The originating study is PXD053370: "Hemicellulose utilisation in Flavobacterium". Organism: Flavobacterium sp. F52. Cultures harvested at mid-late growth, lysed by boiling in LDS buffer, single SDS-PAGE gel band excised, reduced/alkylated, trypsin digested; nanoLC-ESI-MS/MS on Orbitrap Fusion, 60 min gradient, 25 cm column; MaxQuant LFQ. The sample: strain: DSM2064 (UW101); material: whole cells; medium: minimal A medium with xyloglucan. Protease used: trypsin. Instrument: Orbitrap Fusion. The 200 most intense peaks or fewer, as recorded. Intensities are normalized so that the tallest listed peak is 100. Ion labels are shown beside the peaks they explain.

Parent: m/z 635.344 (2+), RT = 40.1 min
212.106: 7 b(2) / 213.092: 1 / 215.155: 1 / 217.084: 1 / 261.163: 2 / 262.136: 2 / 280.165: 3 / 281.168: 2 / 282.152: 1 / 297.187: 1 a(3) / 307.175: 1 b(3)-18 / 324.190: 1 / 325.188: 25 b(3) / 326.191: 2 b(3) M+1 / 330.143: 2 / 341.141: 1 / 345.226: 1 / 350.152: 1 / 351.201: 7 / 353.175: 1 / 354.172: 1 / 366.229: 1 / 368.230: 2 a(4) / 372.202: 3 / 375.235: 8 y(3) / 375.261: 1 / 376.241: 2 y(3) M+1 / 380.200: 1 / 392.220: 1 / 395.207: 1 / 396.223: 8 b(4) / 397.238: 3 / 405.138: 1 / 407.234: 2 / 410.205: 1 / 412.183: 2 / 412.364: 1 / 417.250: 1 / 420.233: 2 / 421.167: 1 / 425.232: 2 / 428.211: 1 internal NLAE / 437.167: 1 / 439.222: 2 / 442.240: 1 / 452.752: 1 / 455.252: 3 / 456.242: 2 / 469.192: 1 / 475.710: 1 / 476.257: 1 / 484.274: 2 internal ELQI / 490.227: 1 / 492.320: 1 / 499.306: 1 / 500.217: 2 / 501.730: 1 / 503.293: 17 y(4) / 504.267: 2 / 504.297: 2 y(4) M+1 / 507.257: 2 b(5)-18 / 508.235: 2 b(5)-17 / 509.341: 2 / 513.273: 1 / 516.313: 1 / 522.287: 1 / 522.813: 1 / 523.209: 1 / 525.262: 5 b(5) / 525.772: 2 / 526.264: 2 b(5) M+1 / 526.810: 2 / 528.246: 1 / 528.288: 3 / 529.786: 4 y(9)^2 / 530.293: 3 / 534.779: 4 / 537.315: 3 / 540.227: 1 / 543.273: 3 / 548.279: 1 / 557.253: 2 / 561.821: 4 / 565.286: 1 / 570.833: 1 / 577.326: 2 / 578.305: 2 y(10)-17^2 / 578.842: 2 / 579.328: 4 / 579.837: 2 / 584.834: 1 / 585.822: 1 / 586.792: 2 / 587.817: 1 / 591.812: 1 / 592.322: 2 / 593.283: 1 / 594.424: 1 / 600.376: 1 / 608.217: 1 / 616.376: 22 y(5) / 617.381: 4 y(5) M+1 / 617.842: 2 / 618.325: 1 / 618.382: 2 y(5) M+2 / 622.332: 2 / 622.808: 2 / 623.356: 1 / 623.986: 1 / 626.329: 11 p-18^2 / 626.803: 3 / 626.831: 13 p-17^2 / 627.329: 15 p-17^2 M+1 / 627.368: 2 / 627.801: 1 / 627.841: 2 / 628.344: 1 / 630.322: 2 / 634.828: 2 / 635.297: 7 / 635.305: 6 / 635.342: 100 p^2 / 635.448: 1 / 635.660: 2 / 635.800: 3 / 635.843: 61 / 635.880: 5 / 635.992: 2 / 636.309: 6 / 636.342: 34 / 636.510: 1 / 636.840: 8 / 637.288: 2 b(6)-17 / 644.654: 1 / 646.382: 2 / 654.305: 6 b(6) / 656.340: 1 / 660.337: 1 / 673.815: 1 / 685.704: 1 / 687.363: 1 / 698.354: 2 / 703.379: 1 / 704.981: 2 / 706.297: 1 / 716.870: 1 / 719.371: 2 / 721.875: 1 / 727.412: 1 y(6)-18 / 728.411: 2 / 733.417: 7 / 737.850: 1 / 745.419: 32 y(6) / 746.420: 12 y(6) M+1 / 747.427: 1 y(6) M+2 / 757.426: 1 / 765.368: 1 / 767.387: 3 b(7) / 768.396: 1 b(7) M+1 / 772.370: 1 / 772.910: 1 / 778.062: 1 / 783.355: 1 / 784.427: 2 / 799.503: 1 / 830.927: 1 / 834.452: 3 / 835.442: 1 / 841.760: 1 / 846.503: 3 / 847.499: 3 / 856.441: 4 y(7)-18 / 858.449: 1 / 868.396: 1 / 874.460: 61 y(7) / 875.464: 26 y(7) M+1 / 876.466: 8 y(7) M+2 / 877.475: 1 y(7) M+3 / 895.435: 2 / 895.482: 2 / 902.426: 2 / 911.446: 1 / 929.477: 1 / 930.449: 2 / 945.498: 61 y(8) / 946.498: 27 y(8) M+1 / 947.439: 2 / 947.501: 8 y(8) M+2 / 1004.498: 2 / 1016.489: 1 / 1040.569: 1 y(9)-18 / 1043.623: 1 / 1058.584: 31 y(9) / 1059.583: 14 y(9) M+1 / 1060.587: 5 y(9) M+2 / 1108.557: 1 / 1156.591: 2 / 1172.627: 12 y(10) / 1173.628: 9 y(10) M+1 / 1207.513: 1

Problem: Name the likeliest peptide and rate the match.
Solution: PNLAEELQISR
Estimated confidence: 99%

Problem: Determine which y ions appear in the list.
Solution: y3, y4, y5, y6, y7, y8, y9 and y10.

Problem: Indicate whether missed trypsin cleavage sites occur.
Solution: There are none.

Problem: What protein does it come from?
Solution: Dihydroorotase (SAMN02927916_1474, A0ABY0LIB8, Flavobacterium anhuiense), residues 206 to 216; number of other genes with the same peptide: 2.